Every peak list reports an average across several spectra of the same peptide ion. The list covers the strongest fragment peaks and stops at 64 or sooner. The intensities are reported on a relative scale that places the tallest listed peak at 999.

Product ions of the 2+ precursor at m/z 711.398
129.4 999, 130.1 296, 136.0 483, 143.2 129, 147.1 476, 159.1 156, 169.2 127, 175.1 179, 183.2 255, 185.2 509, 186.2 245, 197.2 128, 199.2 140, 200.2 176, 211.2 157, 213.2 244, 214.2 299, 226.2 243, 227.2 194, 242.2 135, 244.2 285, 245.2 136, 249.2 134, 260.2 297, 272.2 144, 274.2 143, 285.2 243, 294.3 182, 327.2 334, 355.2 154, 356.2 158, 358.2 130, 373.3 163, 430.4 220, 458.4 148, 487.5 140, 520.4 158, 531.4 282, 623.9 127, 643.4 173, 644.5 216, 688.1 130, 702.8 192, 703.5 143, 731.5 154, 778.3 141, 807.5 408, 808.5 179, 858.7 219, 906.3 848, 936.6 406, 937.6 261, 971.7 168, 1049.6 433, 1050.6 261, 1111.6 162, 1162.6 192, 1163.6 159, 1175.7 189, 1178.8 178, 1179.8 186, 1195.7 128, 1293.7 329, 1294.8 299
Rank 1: KDEIEYLTGLLK (99%)
Intensity explained: 44%
Cleavages seen: 10 of 11
Residues the ladder does not order: G9-L10
Peak annotations: 136.0: immonium Y | 147.1: y1 | 1049.6: y9 | 807.5: y7 | 936.6: y8 | 1293.7: y11 | 1294.8: y11 isotope | 260.2: y2 | 130.1: y1-NH3 | 244.2: b2 | 531.4: y5 | 1050.6: y9 isotope | 937.6: y8 isotope | 226.2: b2-H2O | 430.4: y4 | 644.5: y6 | 1162.6: b10 | 808.5: y7 isotope | 1178.8: y10 | 373.3: y3 or b3 | 1163.6: b10 isotope | 356.2: b3-NH3 | 355.2: b3-H2O | 458.4: a4 | 778.3: b6 | 242.2: y2-H2O

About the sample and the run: In terms of species, the sample is from Zea mays. Dissociation method: HCD. Expect fragment mass errors of up to 0.5 m/z.